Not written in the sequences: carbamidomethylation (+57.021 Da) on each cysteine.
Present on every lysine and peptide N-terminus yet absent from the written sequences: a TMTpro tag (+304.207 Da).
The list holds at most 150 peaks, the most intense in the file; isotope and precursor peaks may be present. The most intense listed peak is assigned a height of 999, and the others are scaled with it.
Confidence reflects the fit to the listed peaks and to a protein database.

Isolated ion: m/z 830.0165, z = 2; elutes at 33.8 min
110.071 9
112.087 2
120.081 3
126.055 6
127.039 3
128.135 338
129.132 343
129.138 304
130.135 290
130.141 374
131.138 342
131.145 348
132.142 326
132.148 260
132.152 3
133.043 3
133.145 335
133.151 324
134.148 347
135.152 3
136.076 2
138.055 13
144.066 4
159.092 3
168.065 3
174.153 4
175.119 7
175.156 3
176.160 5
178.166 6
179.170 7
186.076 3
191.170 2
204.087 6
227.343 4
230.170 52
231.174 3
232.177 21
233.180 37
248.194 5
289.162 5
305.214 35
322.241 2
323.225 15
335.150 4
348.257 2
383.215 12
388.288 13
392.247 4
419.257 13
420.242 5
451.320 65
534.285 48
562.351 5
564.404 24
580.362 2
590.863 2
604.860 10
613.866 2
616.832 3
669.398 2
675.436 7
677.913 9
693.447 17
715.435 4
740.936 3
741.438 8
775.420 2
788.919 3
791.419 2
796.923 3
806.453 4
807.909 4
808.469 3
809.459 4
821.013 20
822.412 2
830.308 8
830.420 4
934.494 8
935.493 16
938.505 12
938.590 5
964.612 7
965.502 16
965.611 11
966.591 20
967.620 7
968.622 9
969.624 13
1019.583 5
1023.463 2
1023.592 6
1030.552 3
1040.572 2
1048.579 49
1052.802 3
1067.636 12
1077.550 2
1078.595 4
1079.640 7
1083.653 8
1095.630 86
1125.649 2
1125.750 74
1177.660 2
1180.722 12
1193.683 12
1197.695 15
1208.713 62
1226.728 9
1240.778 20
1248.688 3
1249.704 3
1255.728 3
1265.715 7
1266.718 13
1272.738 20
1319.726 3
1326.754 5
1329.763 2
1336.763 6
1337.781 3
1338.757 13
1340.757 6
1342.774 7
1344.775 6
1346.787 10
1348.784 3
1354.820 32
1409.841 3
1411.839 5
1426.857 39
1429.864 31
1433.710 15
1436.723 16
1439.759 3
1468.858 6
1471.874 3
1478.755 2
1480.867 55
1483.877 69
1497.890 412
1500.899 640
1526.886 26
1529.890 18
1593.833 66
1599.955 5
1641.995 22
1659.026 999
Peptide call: GGDKELK [strong]
Mods: only the fixed ones
Formula: C55[13C]21H130N12[15N]6O21
Precursor mass error: -0.0 ppm
Cleavages seen: 5 of 6
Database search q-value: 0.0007
Precursor neutral mass: 1658.018 Da
Fragment assignments:
128.135 → reporter
129.132 → reporter
129.138 → reporter
130.135 → reporter
130.141 → reporter
131.138 → reporter
131.145 → reporter
132.142 → reporter
132.148 → reporter
132.152 → reporter
133.145 → reporter
133.151 → reporter
134.148 → reporter
135.152 → reporter
305.214 → tag ion
419.257 → b(2)
451.320 → y(1)
534.285 → b(3)
564.404 → y(2)
604.860 → b(6) 2+
675.436 → y(3)-H2O
693.447 → y(3)
821.013 → precursor-H2O 2+
938.590 → a(4)
966.591 → b(4)
1067.636 → a(5)
1078.595 → b(5)-NH3
1095.630 → b(5)
1125.750 → y(4)
1180.722 → a(6)
1208.713 → b(6)
1240.778 → y(5)
1659.026 → precursor

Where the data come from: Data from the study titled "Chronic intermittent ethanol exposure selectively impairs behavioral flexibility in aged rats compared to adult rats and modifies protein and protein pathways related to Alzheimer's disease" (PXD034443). The sample under study is from Rattus norvegicus. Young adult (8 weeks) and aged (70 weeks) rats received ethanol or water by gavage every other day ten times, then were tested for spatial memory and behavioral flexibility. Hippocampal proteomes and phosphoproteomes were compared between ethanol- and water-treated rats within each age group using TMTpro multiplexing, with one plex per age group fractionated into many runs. The sample: material: hippocampus; time: aged (70 weeks old at start); tmt mix: ethanol gavage and water gavage rats; fraction: 4. The enzyme used for digestion was trypsin. The mass spectrometer used for acquisition was Q Exactive HF.